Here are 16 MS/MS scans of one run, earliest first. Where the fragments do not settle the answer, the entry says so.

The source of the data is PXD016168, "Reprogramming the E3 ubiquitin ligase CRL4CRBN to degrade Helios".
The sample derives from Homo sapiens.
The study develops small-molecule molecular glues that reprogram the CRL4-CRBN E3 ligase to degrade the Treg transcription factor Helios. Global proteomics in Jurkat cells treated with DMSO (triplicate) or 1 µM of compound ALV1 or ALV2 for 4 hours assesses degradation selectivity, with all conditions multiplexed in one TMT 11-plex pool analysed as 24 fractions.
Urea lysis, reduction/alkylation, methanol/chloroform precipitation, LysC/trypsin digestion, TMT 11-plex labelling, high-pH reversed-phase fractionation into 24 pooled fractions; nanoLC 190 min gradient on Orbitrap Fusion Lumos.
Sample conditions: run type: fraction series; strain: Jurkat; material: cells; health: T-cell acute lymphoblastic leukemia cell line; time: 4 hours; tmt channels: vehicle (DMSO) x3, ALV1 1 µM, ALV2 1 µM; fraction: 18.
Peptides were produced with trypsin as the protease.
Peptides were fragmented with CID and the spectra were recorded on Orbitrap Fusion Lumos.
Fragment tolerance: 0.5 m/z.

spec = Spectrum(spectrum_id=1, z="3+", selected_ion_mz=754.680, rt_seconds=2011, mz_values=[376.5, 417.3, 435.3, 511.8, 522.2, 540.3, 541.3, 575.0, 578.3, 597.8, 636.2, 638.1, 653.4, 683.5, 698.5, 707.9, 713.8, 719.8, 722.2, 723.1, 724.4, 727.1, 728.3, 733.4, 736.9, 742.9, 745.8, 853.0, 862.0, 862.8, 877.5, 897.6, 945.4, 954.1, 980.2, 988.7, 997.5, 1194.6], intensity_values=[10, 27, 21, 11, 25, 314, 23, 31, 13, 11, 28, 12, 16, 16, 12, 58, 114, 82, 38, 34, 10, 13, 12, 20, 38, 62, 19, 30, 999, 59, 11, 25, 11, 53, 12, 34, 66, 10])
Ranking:
* (tmt)-SMGS(fo)QEDDSGNK(tmt)PSSYS - 0.40
* (tmt)-S(fo)MGSQEDDSGNK(tmt)PSSYS - 0.40
Marked peaks under the best match: [(522.2, "y5-H2O"), (540.3, "y5"), (541.3, "y5 iso1"), (719.8, "b16 3+"), (853.0, "b12-H2O 2+"), (862.0, "b12 2+"), (897.6, "y6"), (954.1, "b14 2+"), (997.5, "b15 2+")]

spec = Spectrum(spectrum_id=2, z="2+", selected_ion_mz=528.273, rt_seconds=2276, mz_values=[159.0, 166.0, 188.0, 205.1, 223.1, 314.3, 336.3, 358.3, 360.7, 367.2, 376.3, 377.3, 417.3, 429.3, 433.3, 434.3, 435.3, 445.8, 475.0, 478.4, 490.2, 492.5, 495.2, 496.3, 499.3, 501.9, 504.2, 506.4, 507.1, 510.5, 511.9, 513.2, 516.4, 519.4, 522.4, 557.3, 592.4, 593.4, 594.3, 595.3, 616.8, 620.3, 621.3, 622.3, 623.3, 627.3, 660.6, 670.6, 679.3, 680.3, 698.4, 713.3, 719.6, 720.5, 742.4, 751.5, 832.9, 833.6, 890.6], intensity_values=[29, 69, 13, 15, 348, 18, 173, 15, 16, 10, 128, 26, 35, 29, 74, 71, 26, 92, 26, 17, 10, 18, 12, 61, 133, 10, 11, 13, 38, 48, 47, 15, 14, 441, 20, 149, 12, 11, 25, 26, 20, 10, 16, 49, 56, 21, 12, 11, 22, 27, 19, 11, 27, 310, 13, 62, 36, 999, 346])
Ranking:
* (tmt)-QAQYLGM(ox) - 0.99
Bonds covered: 5 of 6
Marked peaks: [(166.0, "y1"), (223.1, "y2"), (336.3, "y3"), (429.3, "b2"), (499.3, "y4"), (519.4, "precursor-H2O 2+"), (557.3, "b3"), (627.3, "y5"), (720.5, "b4"), (833.6, "b5"), (890.6, "b6")]

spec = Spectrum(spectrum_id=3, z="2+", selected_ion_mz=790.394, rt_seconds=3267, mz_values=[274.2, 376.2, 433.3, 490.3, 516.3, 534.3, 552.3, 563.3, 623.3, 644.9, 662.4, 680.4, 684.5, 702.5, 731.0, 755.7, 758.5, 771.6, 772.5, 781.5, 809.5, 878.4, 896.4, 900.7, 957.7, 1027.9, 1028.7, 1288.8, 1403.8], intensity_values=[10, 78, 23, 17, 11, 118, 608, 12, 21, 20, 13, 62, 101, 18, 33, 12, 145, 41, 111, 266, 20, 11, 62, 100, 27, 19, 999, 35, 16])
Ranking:
* (tmt)-VQQVSEGAPYN(deam)GT - 0.99
Bonds covered: 7 of 12
Marked peaks: [(274.2, "y3-H2O"), (534.3, "y5-H2O"), (552.3, "y5"), (623.3, "y6"), (662.4, "y7-H2O"), (680.4, "y7"), (684.5, "b4"), (771.6, "b5"), (781.5, "precursor-H2O 2+"), (809.5, "y8"), (878.4, "y9-H2O"), (896.4, "y9"), (900.7, "b6"), (957.7, "b7"), (1028.7, "b8"), (1288.8, "b10"), (1403.8, "b11")]

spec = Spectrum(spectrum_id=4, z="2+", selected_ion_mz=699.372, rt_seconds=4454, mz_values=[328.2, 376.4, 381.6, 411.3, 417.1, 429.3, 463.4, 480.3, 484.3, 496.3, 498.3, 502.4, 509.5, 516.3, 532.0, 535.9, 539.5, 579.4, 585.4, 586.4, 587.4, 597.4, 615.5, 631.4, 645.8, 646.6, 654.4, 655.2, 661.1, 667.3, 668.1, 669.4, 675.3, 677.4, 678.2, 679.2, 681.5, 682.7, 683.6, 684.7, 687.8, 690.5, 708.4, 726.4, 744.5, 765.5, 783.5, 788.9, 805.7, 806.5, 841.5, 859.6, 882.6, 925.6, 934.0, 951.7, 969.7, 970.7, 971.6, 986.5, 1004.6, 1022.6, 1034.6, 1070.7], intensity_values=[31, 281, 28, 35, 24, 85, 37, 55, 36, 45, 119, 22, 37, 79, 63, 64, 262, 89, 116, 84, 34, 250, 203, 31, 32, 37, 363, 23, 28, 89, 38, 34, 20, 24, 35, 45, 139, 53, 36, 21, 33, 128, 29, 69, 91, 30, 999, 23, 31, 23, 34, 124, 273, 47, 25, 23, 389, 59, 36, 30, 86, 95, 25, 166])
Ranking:
* LDVTSVEDYK(tmt) - 0.99
Bonds covered: 8 of 9
Marked peaks: [(328.2, "b3"), (376.4, "y1"), (411.3, "b4-H2O"), (429.3, "b4"), (498.3, "b5-H2O"), (516.3, "b5"), (535.9, "y7 2+"), (539.5, "y2"), (585.4, "y8 2+"), (597.4, "b6-H2O"), (615.5, "b6"), (654.4, "y3"), (690.5, "precursor-H2O 2+"), (726.4, "b7-H2O"), (744.5, "b7"), (765.5, "y4-H2O"), (783.5, "y4"), (841.5, "b8-H2O"), (859.6, "b8"), (882.6, "y5"), (951.7, "y6-H2O"), (969.7, "y6"), (970.7, "y6 iso1"), (1004.6, "b9-H2O"), (1022.6, "b9"), (1070.7, "y7")]

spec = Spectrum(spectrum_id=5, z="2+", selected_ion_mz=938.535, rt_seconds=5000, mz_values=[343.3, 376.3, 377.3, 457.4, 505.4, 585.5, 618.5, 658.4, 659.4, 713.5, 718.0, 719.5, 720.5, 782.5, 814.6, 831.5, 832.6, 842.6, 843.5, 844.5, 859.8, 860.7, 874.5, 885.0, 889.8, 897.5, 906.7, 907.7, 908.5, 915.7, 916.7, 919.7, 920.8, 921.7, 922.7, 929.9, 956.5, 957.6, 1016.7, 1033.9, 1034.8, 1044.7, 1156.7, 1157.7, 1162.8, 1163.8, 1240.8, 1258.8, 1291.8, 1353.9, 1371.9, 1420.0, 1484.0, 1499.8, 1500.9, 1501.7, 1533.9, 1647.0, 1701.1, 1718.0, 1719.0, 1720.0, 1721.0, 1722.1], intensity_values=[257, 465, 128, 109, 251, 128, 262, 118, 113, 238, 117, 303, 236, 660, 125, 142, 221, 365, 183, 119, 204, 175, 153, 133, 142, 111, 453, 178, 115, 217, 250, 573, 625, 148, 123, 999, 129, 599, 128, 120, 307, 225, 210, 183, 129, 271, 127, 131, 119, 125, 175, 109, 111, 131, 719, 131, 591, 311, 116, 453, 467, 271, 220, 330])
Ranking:
* (tmt)-INQQEN(deam)SLTLEK(tmt) - 0.90
Bonds covered: 11 of 11
Marked peaks: [(343.3, "b1"), (376.3, "y1"), (377.3, "y1 iso1"), (457.4, "b2"), (505.4, "y2"), (585.5, "b3"), (618.5, "y3"), (713.5, "b4"), (719.5, "y4"), (814.6, "y5-H2O or a5"), (832.6, "y5"), (842.6, "b5"), (843.5, "b5 iso1"), (919.7, "y6"), (929.9, "precursor-H2O 2+"), (957.6, "b6"), (1016.7, "y7-H2O"), (1034.8, "y7"), (1044.7, "b7"), (1163.8, "y8"), (1240.8, "b9-H2O"), (1258.8, "b9"), (1291.8, "y9"), (1371.9, "b10"), (1500.9, "b11"), (1501.7, "b11 iso1"), (1533.9, "y11")]

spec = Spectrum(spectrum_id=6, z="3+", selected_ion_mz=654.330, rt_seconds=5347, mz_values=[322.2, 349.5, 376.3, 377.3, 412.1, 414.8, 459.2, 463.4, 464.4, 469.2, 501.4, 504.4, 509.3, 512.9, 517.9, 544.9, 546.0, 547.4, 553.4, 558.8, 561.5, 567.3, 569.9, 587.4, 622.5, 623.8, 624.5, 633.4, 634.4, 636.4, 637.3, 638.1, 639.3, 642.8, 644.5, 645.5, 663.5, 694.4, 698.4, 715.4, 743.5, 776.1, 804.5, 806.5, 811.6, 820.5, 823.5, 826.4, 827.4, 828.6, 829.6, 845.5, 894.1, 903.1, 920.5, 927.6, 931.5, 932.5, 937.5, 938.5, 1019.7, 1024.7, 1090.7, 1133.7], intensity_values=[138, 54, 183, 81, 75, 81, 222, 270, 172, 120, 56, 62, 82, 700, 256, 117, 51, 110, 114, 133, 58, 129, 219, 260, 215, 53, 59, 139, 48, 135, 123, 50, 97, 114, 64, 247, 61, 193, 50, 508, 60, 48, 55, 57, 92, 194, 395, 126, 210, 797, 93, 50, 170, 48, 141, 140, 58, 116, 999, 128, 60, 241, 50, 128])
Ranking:
* (tmt)-SDS(fo)FENPVLQQHFR - 0.50
* (tmt)-S(fo)DSFENPVLQQHFR - 0.40
Marked peaks under the best match: [(322.2, "y2"), (414.8, "y6 2+"), (459.2, "y3"), (512.9, "y8 2+"), (517.9, "b7 2+"), (547.4, "b3"), (567.3, "b8 2+"), (569.9, "y9 2+"), (587.4, "y4"), (694.4, "b4"), (698.4, "y5-NH3"), (715.4, "y5"), (811.6, "b12-H2O 2+ or y6-NH3"), (820.5, "b12 2+"), (823.5, "b5"), (828.6, "y6"), (829.6, "y6 iso1"), (894.1, "b13 2+"), (920.5, "b6-NH3"), (927.6, "y7"), (937.5, "b6"), (938.5, "b6 iso1"), (1024.7, "y8"), (1133.7, "b8")]

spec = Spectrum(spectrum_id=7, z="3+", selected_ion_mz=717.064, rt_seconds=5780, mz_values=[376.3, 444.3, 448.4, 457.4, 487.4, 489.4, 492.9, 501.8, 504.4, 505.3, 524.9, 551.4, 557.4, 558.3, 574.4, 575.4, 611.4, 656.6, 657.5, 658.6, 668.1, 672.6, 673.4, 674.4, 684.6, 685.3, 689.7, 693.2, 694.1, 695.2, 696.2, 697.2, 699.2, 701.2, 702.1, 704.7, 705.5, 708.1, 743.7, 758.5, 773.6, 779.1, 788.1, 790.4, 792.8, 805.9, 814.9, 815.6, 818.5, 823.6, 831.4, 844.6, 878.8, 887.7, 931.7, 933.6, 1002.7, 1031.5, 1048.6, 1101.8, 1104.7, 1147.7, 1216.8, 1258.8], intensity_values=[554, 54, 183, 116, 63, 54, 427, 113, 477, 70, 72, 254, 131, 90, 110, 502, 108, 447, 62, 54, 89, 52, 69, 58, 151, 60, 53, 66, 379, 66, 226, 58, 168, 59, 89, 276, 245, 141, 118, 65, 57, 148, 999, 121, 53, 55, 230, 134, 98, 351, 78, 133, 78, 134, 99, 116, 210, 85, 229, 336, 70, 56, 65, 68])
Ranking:
* (tmt)-TLLVSTSAVDN(deam)NEAQK(tmt) - 0.75
* (tmt)-TLLVSTSAVDNN(deam)EAQK(tmt) - 0.20
Marked peaks under the best match: [(376.3, "y1"), (444.3, "b2"), (487.4, "y2-NH3"), (492.9, "b8-H2O 2+"), (501.8, "b8 2+"), (504.4, "y2"), (505.3, "y2 iso1"), (524.9, "y7 2+"), (551.4, "b9 2+"), (557.4, "b3"), (574.4, "y8 2+"), (575.4, "y3"), (656.6, "b4"), (743.7, "b5"), (779.1, "b13-H2O 2+"), (788.1, "b13 2+"), (818.5, "y5"), (823.6, "b14 2+"), (844.6, "b6"), (887.7, "b15 2+"), (931.7, "b7"), (933.6, "y6"), (1002.7, "b8"), (1031.5, "y7-NH3"), (1048.6, "y7"), (1101.8, "b9"), (1147.7, "y8"), (1216.8, "b10")]

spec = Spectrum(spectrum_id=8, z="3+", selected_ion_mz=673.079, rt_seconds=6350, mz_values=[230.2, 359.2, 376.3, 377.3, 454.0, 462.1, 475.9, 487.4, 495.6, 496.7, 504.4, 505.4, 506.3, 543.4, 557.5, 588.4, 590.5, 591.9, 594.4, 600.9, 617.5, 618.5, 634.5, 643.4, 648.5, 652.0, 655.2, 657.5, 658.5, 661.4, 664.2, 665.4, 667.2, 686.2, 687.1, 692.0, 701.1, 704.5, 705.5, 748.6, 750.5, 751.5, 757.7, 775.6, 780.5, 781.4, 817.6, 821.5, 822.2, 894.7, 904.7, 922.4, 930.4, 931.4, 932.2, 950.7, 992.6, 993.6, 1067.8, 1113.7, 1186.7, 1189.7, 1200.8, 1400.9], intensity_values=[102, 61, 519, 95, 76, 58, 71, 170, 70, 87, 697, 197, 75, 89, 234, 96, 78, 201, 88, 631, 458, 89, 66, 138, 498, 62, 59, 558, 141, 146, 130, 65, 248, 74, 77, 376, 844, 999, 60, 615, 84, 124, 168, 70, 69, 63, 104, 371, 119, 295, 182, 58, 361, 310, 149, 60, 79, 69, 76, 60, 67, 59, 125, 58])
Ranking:
* (tmt)-PARPVTVYSISLQK(tmt) - 0.99
Bonds covered: 8 of 13
Marked peaks: [(376.3, "y1"), (377.3, "y1 iso1"), (475.9, "b7 2+"), (487.4, "y2-NH3"), (504.4, "y2"), (505.4, "y2 iso1"), (557.5, "b8 2+"), (591.9, "b9-H2O 2+"), (600.9, "b9 2+"), (617.5, "y3"), (618.5, "y3 iso1"), (648.5, "b10-H2O 2+"), (657.5, "b10 2+"), (667.2, "precursor-H2O 3+"), (692.0, "b11-H2O 2+"), (701.1, "b11 2+"), (704.5, "y4"), (705.5, "y4 iso1"), (748.6, "b12-H2O 2+"), (750.5, "b5"), (757.7, "b12 2+"), (817.6, "y5"), (821.5, "b13 2+"), (904.7, "y6"), (950.7, "b7"), (1067.8, "y7"), (1113.7, "b8"), (1200.8, "b9"), (1400.9, "b11")]

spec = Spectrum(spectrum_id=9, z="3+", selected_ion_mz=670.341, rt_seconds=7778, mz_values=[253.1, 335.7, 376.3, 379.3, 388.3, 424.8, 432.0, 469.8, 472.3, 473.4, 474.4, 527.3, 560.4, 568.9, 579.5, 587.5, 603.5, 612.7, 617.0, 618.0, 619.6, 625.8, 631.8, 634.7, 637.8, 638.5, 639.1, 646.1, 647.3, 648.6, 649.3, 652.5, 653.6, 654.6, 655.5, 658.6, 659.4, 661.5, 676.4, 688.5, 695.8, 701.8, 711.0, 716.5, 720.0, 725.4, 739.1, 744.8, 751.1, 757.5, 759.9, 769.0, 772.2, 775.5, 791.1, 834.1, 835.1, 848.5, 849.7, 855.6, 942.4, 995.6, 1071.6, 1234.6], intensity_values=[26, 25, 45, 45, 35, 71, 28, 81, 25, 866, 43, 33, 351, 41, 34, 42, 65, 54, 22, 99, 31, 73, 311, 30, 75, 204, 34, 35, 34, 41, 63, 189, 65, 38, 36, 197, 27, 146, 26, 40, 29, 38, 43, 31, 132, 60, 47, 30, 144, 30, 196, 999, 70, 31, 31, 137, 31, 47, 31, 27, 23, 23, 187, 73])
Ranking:
* (tmt)-LMLS(ph)TSEYSQSPK(tmt) - 0.85
* (tmt)-LMLST(ph)SEYSQSPK(tmt) - 0.15
Bonds covered: 10 of 12
Marked peaks under the best match: [(376.3, "y1"), (469.8, "y6 2+"), (473.4, "y2"), (560.4, "y3"), (587.5, "b3"), (618.0, "b8 2+"), (652.5, "b9-H2O 2+"), (661.5, "b9 2+"), (676.4, "b10-H3PO4 2+"), (688.5, "y4"), (720.0, "b11-H3PO4 2+"), (725.4, "b10 2+"), (775.5, "y5"), (834.1, "y12 2+"), (855.6, "b5"), (942.4, "b6"), (1071.6, "b7"), (1234.6, "b8")]

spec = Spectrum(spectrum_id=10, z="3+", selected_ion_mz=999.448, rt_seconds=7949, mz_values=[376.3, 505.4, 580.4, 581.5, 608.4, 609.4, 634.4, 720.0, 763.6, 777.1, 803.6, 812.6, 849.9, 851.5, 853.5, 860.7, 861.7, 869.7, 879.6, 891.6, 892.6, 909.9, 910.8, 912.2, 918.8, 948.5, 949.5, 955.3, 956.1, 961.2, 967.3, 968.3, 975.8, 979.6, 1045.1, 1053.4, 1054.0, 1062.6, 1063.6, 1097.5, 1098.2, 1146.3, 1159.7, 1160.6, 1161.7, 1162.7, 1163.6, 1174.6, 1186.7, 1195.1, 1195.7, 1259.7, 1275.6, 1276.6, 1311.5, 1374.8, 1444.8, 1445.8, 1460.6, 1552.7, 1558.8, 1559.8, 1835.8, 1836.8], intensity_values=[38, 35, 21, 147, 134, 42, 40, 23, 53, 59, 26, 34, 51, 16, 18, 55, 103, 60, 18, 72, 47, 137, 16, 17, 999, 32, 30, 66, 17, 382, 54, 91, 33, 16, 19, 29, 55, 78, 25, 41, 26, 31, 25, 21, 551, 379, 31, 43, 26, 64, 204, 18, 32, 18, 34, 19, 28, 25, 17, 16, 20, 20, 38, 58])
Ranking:
* (tmt)-SYQPWGNVPDANYTS(ph)DEEEEK(tmt) - 0.85
Bonds covered: 13 of 20
Marked peaks: [(376.3, "y1"), (505.4, "y2"), (580.4, "a3"), (581.5, "b8 2+"), (608.4, "b3"), (609.4, "b3 iso1"), (634.4, "y3"), (720.0, "y9 2+"), (777.1, "y10 2+"), (803.6, "y11-H2O 2+"), (812.6, "y11 2+"), (861.7, "b13 2+"), (891.6, "b5"), (918.8, "y13 2+"), (948.5, "b6"), (968.3, "y14 2+"), (1062.6, "b7"), (1063.6, "b7 iso1"), (1146.3, "y18-H3PO4 2+"), (1161.7, "b8"), (1162.7, "b8 iso1"), (1174.6, "y7"), (1195.1, "y18 2+"), (1275.6, "y8"), (1276.6, "y8 iso1"), (1444.8, "b11"), (1445.8, "b11 iso1"), (1552.7, "y10"), (1558.8, "b12"), (1559.8, "b12 iso1"), (1835.8, "y13")]

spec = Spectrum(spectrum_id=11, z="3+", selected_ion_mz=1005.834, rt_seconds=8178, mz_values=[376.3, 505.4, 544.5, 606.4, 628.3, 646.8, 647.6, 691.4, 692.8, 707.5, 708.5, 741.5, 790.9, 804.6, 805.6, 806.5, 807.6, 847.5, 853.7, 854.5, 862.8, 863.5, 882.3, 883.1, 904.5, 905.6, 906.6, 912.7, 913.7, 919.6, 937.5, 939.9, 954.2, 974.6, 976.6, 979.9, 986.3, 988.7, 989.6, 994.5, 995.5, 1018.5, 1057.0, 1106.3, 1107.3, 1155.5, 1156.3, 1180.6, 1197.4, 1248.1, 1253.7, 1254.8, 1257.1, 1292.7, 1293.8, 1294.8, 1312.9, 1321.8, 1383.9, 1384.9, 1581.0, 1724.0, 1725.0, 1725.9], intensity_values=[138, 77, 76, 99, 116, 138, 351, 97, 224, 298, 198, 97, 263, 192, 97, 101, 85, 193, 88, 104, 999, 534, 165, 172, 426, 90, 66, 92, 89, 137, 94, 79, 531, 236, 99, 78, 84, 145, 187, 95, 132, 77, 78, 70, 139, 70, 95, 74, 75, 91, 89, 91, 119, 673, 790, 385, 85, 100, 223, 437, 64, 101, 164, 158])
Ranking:
* (tmt)-NAEFLTC(cam)NIPTSNASNN(deam)MVTTEK(tmt) - 0.40
* (tmt)-NAEFLTC(cam)NIPTSNASN(deam)NMVTTEK(tmt) - 0.35
* (tmt)-NAEFLTC(cam)NIPTSN(deam)ASNNMVTTEK(tmt) - 0.20
Marked peaks under the best match: [(376.3, "y1"), (505.4, "y2"), (544.5, "b3"), (606.4, "y3"), (691.4, "b4"), (707.5, "y4"), (804.6, "b5"), (805.6, "b5 iso1"), (806.5, "y5"), (853.7, "y14-H2O 2+"), (862.8, "y14 2+"), (882.3, "b14 2+"), (937.5, "y6"), (1155.5, "b19 2+"), (1253.7, "y9"), (1292.7, "b9"), (1724.0, "y14")]

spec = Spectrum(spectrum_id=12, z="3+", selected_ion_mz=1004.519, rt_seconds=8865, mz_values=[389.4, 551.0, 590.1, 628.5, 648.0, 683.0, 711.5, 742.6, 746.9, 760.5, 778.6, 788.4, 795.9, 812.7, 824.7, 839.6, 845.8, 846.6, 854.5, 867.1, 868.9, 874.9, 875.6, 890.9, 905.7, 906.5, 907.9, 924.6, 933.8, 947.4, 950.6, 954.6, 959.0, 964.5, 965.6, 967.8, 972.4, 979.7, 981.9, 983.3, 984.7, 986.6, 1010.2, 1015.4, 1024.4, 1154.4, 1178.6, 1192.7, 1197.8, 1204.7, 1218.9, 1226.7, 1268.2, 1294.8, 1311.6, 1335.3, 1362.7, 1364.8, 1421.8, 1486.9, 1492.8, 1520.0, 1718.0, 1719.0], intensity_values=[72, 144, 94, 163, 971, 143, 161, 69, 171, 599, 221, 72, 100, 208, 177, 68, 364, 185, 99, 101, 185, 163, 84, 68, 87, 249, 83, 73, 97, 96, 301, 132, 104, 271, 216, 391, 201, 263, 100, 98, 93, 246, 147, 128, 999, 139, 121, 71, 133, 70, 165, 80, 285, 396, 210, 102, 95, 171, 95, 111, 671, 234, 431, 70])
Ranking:
* (tmt)-YAGEESLQAWGAPQPPPPQPQPLPAGV - 0.90
Bonds covered: 10 of 26
Marked peaks: [(590.1, "b9 2+"), (683.0, "b10 2+"), (711.5, "b11 2+"), (760.5, "y8-H2O"), (778.6, "y8"), (906.5, "y9"), (979.7, "b7"), (986.6, "y10-NH3"), (1178.6, "b9"), (1197.8, "y12"), (1294.8, "y13"), (1335.3, "b23 2+"), (1364.8, "b10"), (1421.8, "b11"), (1492.8, "b12"), (1520.0, "y15"), (1718.0, "b14"), (1719.0, "b14 iso1")]

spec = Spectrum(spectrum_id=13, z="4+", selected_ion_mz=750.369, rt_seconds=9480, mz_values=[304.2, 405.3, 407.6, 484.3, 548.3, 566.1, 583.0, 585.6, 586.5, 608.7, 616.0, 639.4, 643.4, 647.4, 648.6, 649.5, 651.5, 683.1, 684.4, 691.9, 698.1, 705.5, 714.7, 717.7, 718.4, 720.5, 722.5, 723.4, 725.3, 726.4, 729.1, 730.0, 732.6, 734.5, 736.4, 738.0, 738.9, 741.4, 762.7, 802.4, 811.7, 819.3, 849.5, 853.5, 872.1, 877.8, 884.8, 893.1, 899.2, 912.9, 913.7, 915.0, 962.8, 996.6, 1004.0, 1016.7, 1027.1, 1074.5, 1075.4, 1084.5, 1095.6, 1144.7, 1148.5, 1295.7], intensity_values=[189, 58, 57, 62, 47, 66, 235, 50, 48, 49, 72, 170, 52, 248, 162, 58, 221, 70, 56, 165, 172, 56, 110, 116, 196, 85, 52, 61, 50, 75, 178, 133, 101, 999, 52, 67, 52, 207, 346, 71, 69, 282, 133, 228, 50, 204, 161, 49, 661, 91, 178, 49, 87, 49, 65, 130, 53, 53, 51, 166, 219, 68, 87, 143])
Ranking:
* (tmt)-RELPPGIGDMVELMGVQDQHM(ox)DER with an M+1 precursor - 0.98
Bonds covered: 13 of 23
Marked peaks: [(304.2, "y2"), (548.3, "y4-H2O"), (566.1, "y4"), (583.0, "b9 2+"), (616.0, "y10 2+"), (698.1, "b11 2+"), (725.3, "b4"), (738.0, "y12 2+"), (762.7, "b12 2+"), (802.4, "y13 2+"), (819.3, "b13 2+"), (884.8, "b14 2+"), (899.2, "b22 3+"), (912.9, "b15 2+"), (962.8, "b16 2+"), (1074.5, "y8"), (1084.5, "b18 2+"), (1148.5, "b19 2+"), (1295.7, "b10")]

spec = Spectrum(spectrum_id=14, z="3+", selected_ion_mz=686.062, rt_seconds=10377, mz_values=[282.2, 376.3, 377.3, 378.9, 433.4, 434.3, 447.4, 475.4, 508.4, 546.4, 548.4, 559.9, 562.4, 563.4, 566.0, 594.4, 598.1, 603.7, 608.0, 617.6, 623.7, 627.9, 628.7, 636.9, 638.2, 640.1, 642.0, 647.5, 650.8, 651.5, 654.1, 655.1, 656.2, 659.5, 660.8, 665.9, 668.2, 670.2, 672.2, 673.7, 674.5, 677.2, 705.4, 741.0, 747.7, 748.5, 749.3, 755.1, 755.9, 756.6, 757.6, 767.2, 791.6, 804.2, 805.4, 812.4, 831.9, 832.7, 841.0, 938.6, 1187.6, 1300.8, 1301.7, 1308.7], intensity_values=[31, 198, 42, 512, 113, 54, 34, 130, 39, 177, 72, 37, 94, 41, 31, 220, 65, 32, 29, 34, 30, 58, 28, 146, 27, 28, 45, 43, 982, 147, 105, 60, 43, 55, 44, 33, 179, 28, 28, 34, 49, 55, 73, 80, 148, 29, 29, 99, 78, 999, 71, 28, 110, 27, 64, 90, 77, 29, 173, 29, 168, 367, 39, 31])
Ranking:
* (tmt)-N(deam)GQSLGDLDGIPIAVK(tmt) - 0.80
* (tmt)-NGQ(deam)SLGDLDGIPIAVK(tmt) - 0.05
Marked peaks under the best match: [(376.3, "y1"), (377.3, "y1 iso1"), (378.9, "y5 2+"), (475.4, "y2"), (508.4, "b8 2+"), (546.4, "y3"), (594.4, "b10 2+"), (650.8, "b11 2+"), (659.5, "y4"), (755.1, "y13-H2O 2+"), (756.6, "y5"), (757.6, "y5 iso1"), (791.6, "b14 2+"), (841.0, "b15 2+"), (1187.6, "b10"), (1300.8, "b11"), (1301.7, "b11 iso1")]

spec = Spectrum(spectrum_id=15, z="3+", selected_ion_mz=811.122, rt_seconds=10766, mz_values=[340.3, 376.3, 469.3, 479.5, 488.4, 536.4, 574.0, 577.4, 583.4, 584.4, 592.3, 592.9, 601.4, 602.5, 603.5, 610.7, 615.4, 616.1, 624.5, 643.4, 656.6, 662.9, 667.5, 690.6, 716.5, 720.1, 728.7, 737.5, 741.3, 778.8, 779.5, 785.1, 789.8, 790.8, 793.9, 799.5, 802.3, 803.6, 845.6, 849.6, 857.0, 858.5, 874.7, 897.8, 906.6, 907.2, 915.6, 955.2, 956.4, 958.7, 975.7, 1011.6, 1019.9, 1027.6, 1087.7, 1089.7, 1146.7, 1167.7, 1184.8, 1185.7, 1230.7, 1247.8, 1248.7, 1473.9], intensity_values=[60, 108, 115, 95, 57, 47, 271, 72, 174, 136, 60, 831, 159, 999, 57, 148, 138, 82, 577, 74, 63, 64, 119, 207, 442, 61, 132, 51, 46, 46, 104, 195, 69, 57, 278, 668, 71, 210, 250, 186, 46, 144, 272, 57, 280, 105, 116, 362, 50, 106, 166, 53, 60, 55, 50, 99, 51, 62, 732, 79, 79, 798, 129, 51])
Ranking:
* (tmt)-ALYLIATNGTPELQ(deam)NPEK(tmt) - 0.98
Bonds covered: 14 of 17
Marked peaks: [(376.3, "y1"), (574.0, "b9 2+"), (577.4, "b3"), (592.9, "y8 2+"), (602.5, "y3"), (603.5, "y3 iso1"), (615.4, "b10-H2O 2+"), (624.5, "b10 2+"), (643.4, "y9 2+"), (662.9, "y10-H2O 2+"), (690.6, "b4"), (716.5, "y4"), (720.1, "y11-H2O 2+"), (728.7, "b12-H2O 2+ or y11 2+"), (737.5, "b12 2+"), (779.5, "y12 2+"), (785.1, "b13-H2O 2+"), (793.9, "b13 2+"), (803.6, "b5"), (845.6, "y5"), (849.6, "b14-H2O 2+"), (858.5, "b14 2+"), (874.7, "b6"), (906.6, "b15-H2O 2+"), (915.6, "b15 2+"), (955.2, "b16-H2O 2+"), (958.7, "y6"), (975.7, "b7"), (1087.7, "y7"), (1089.7, "b8"), (1146.7, "b9"), (1167.7, "y8-NH3"), (1184.8, "y8"), (1185.7, "y8 iso1"), (1230.7, "b10-NH3"), (1247.8, "b10"), (1248.7, "b10 iso1"), (1473.9, "b12")]

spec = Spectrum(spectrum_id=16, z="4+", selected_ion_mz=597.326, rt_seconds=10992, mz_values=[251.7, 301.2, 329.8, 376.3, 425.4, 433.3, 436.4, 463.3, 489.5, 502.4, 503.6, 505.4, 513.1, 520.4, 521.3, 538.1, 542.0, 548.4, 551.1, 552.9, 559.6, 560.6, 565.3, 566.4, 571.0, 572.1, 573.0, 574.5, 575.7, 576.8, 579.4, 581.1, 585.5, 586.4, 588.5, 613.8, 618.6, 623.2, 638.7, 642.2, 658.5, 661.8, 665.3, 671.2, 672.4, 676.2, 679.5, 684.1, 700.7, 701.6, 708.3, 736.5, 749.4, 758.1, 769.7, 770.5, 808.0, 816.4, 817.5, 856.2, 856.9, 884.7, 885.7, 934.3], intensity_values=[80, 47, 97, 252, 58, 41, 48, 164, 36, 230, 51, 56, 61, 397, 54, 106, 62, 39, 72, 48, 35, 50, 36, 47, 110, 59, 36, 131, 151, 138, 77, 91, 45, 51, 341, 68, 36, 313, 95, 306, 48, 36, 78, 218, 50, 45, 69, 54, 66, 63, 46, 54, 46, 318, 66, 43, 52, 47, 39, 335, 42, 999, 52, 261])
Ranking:
* (tmt)-EQ(deam)LAQAMFDHIPVGVGSK(tmt) - 0.45
* (tmt)-EQLAQ(deam)AMFDHIPVGVGSK(tmt) - 0.15
Marked peaks under the best match: [(376.3, "y1"), (463.3, "y2"), (502.4, "y3-H2O"), (503.6, "y3-H2O iso1"), (520.4, "y3"), (521.3, "y3 iso1"), (758.1, "b11 2+"), (856.2, "b13 2+"), (884.7, "b14 2+"), (934.3, "b15 2+")]